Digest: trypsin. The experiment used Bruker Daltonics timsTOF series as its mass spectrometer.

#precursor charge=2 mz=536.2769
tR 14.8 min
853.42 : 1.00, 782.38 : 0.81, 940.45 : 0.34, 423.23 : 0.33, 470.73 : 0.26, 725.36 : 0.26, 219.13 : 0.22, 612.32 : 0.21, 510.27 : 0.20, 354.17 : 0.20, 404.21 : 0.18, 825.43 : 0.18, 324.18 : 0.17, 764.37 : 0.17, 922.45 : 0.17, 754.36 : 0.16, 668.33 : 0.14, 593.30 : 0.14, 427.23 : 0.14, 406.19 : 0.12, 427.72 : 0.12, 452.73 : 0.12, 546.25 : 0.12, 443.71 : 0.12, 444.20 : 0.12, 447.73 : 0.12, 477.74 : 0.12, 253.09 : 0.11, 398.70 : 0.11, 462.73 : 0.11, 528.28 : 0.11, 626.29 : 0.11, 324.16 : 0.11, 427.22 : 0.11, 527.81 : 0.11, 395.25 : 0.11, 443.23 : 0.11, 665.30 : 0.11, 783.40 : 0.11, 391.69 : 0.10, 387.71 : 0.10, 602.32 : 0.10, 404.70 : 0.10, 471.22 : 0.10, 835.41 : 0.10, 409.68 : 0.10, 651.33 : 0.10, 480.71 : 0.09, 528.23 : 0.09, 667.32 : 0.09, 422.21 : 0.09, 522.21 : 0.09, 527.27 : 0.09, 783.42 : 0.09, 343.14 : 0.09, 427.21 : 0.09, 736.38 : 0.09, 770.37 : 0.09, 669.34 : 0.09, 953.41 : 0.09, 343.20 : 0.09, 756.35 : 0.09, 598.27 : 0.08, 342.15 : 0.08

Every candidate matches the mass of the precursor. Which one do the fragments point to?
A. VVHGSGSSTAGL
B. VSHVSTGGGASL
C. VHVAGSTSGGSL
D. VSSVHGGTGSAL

VSHVSTGGGASL, listed as B. b and y ion matches: 2 for A, 14 for B, 8 for C and 7 for D.

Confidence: 99%
Labelled peaks:
219.13 y2
404.21 y5
443.23 y10(2+)
324.16 b3
423.23 b4
510.27 b5
668.33 b7
725.36 b8
782.38 b9
391.69 b9(2+)
853.42 b10
427.21 b10(2+)
940.45 b11
470.73 b11(2+)
477.74 y11-18(2+)
593.30 b6-18
354.17 b8-18(2+)
764.37 b9-18
835.41 b10-18
922.45 b11-18
825.43 a10
527.27 precursor-18(2+)